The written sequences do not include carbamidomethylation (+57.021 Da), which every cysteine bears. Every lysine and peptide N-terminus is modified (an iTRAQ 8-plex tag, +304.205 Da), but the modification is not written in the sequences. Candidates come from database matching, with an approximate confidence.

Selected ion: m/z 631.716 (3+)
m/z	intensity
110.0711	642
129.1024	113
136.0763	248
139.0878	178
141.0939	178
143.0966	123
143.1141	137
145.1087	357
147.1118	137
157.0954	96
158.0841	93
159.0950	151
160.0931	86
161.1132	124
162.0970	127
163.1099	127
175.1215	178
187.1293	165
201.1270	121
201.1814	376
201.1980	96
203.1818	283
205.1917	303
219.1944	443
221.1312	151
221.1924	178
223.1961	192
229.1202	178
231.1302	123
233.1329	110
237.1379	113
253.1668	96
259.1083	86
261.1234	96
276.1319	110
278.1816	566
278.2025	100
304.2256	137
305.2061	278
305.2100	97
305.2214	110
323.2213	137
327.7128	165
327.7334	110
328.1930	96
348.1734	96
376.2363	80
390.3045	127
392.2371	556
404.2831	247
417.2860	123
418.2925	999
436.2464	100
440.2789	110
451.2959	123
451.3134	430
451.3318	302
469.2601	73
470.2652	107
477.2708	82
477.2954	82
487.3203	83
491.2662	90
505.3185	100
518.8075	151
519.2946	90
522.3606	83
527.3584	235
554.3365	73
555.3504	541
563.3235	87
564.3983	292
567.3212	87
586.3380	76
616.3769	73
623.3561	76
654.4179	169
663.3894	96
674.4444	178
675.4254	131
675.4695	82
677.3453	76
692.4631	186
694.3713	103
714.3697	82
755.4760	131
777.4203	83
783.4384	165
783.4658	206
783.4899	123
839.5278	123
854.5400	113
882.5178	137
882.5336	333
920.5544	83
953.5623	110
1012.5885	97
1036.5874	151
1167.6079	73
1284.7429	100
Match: LHVEVATFQLK - 0.99
PTMs: only the fixed ones; Calculated mass: 1892.1345 Da; Bond coverage: 10 of 10; Species: Felis catus; Observed mass: 1892.126 Da; Order taken from the database: none
Identified fragments:
451.3134,y1 +K
564.3983,y2 +L
692.4631,y3 +Q
839.5278,y4 +F
418.2925,b1 +L
555.3504,b2 +H
278.1816,b2++
654.4179,b3 +V
327.7128,b3++
783.4658,b4 +E
392.2371,b4++
882.5336,b5 +V
953.5623,b6 +A
477.2954,b6++
674.4444,y3-H2O
675.4254,y3-NH3
518.8075,b7-H2O++
390.3045,a1
527.3584,a2
854.5400,a5
110.0711,Imm-H
305.2100,intact tag

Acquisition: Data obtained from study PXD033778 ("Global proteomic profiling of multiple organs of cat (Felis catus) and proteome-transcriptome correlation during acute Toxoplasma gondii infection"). Sample from Felis catus. Experimental condition: time: 7 days post-infection. Digestion enzyme: trypsin. The instrument used was TripleTOF 5600.